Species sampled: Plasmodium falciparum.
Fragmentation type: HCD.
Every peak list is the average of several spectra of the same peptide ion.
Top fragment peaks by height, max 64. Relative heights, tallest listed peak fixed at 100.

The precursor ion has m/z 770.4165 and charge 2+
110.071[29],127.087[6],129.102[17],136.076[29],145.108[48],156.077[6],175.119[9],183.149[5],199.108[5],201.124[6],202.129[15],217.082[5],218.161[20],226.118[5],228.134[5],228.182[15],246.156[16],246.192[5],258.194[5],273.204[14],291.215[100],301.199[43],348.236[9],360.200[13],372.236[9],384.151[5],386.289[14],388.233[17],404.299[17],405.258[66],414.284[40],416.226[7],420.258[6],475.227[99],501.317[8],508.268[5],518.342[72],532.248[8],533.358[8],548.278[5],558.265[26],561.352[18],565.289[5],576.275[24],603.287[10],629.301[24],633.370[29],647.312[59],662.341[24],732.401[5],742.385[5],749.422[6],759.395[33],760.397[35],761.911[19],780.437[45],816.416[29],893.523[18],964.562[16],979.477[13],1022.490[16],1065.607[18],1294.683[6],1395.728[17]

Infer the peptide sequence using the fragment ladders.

The precursor appears at m/z 770.4165 with charge 2+; its neutral mass is 1538.818 Da.

y ions, from the C-terminus, starting at water plus a proton (19.018):
y1 291.215: +272.197 = K(+144.10)
y2 405.258: +114.043 = N
y3 518.342: +113.084 = L/I
y4 633.370: +115.028 = D
y5 780.437: +147.067 = F
y6 893.523: +113.086 = L/I
y7 964.562: +71.039 = A
y8 1065.607: +101.045 = T
y10 1294.683: +229.076 = a gap that fits D + N (order open)
Gap from the last y ion to MH+: 245.14 = T with the terminal +144.10

b series read N-terminus first; origin at a proton (1.007):
b1 246.156: +245.149 = T with the terminal +144.10
b2 360.200: +114.044 = N
b3 475.227: +115.027 = D
b4 576.275: +101.048 = T
b5 647.312: +71.037 = A
b6 760.397: +113.085 = L/I
b8 1022.490: +262.093 = a gap that fits D + F, or M + M (order open)
What remains between the final b ion and the whole peptide (MH+, less water)? 499.33 = a gap, left open

The matched peptide is (itraq4)-TNDTAIFDINK(itraq4), calculated mass 1538.818 Da. These steps cannot tell L from I.

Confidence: near certain, 99%
Ion assignments: y1 = 291.215, y2 = 405.258, y3 = 518.342, y4 = 633.370, y5 = 780.437, y6 = 893.523, y7 = 964.562, y8 = 1065.607, y10 = 1294.683, b1 = 246.156, b2 = 360.200, b3 = 475.227, b4 = 576.275, b5 = 647.312, b6 = 760.397, b8 = 1022.490, y1-H2O = 273.204, y2-NH3 = 388.233, y3-NH3 = 501.317, b4-H2O = 558.265, b5-H2O = 629.301, b6-H2O = 742.385, a1 = 218.161, a4 = 548.278, a6 = 732.401, int. DT = 217.082, int. IN = 228.134, intact tag = 145.108